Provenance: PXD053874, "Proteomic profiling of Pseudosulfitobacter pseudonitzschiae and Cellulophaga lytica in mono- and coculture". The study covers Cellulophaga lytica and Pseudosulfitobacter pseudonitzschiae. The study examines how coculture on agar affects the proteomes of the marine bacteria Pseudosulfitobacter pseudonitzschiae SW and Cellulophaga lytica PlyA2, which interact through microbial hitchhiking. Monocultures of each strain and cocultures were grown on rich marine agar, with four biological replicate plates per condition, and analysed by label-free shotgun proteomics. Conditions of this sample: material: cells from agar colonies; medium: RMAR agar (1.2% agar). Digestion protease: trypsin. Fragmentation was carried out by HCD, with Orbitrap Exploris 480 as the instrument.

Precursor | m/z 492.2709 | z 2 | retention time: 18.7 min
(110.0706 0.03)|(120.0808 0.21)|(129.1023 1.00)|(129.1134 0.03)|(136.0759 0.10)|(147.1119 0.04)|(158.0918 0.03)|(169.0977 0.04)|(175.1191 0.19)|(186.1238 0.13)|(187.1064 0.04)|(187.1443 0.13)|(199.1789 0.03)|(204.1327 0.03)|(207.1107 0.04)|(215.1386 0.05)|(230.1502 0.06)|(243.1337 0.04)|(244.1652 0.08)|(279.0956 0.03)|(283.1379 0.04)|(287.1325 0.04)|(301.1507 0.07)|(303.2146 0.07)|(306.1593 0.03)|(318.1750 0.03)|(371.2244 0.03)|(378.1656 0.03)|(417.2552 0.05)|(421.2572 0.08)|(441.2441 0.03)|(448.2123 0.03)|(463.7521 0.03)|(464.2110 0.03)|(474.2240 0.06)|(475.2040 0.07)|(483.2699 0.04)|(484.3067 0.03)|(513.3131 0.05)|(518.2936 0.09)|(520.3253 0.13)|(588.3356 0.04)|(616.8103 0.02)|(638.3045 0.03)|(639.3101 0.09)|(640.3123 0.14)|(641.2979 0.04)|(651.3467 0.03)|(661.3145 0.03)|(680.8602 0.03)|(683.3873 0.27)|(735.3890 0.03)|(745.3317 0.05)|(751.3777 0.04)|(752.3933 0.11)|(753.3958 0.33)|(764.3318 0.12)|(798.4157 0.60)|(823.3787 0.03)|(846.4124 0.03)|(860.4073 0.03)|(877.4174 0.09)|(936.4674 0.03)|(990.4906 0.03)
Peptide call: GKDYVFVR
Est. probability: 0.99
Not ruled out: none
Formula: C46H70N12O12
Calculated monoisotopic mass: 982.5236 Da
Error: +3.7 ppm
Cleavages seen: 5 of 7
Source protein: Conserved repeat domain protein (Celly_3091, F0RDG6)
Residues: 270-277
Precursor neutral mass: 982.527 Da
Termini: one end was not made by the enzyme
What each peak is:
- immonium F, 120.0808
- immonium R, 129.1134
- immonium Y, 136.0759
- y1-NH3, 158.0918
- b2-NH3, 169.0977
- y1, 175.1191
- b2, 186.1238
- b3-H2O, 283.1379
- b3, 301.1507
- internal-DYV, 378.1656
- y3, 421.2572
- b4, 464.2110
- y4, 520.3253
- y5, 683.3873
- y6, 798.4157